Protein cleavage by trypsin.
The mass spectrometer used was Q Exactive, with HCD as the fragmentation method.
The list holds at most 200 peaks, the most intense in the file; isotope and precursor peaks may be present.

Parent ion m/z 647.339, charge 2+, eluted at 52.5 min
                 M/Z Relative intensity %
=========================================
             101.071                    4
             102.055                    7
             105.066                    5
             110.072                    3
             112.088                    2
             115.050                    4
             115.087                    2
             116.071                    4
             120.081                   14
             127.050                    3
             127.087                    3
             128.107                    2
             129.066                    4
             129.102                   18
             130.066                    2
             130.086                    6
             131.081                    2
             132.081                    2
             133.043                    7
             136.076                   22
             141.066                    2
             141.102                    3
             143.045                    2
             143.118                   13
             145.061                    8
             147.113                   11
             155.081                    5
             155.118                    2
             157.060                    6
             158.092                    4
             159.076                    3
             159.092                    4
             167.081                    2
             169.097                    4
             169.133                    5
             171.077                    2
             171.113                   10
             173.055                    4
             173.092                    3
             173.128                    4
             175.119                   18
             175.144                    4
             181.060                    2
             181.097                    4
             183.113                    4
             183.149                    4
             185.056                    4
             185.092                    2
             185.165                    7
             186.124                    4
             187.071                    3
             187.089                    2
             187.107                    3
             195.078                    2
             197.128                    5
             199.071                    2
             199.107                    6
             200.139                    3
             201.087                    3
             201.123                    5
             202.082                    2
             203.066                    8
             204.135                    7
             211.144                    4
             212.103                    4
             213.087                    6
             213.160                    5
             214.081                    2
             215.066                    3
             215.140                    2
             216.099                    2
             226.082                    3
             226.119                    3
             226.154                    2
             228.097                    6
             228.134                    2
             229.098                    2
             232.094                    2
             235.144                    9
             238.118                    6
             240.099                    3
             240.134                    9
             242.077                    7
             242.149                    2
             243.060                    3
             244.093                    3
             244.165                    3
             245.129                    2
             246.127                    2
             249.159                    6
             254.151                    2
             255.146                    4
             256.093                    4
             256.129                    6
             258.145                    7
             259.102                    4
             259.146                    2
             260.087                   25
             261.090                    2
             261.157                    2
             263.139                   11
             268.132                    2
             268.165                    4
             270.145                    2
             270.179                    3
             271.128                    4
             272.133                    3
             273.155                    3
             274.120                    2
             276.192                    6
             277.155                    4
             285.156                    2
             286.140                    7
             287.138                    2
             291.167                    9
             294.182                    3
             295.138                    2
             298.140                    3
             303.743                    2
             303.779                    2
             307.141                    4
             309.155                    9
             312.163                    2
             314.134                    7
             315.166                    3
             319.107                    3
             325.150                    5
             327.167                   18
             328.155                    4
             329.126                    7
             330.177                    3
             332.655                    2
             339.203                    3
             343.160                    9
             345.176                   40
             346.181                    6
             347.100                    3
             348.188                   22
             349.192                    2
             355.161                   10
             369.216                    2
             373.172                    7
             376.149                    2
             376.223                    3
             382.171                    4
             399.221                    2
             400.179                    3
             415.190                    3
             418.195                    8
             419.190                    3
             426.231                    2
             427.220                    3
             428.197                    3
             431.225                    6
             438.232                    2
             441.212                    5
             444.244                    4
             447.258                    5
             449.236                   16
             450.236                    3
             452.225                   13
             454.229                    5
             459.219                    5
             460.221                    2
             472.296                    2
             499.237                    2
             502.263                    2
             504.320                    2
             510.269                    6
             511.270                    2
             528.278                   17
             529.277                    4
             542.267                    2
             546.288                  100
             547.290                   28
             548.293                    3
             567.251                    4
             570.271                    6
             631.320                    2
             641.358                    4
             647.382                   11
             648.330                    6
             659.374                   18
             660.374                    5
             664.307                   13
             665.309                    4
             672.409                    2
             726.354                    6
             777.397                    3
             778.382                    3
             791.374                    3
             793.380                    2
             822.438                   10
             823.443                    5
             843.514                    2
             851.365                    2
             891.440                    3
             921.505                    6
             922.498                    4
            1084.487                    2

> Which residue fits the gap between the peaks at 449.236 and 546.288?
Difference 97.052, in line with proline (P) (residue mass 97.053).

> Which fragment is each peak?
- y6, 546.288
- a4, 345.176
- y6 iso1, 547.290
- b3, 260.087
- immonium Y, 136.076
- y4, 348.188
- y7, 659.374
- y1-H2O, 129.102
- y6-H2O, 528.278
- y5, 449.236
- y1, 147.113
- y8, 822.438
- b4-H2O, 355.161
- y3, 291.167
- internal PTGS, 343.160
- b2, 203.066
- b3-H2O, 242.077
- y2, 204.135
- internal N[+0.9840]GI, 286.140
- b4, 373.172
- y9, 921.505
- internal PTG-H2O, 238.118
- internal PTG, 256.129
- a4 iso1, 346.181
- y1-NH3, 130.086
- y5-H2O, 431.225
- y8 iso1, 823.443
- y7 iso1, 660.374
- b5-H2O, 454.229
- y2-H2O, 186.124
- y6-H2O iso1, 529.277
- y7-H2O, 641.358
- b2-H2O, 185.056
- y5 iso1, 450.236
- y4-H2O, 330.177
- y3-H2O, 273.155
- y6 iso2, 548.293
- internal IVY, 376.223
- y2-NH3, 187.107
- internal GIV, 270.179
- b3-NH3, 243.060
- internal LPTG, 369.216
- a3, 232.094
- b3 iso1, 261.090
- y4 iso1, 349.192
- internal GSG, 202.082

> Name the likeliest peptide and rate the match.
{"SN[+0.9840]GIVYLPTGSGK": 0.99}

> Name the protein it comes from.
Endoribonuclease Dcr-2 (Dcr-2, A1ZAW0), residues 22 to 34 (other genes whose proteins hold it: 1).

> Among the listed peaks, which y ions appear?
y1, y2, y3, y4, y5, y6, y7, y8 and y9.

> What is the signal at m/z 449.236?
mz=449.236; ion=y5; description=the last 5 residues (TGSGK), charge 1+

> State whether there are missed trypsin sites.
It has none.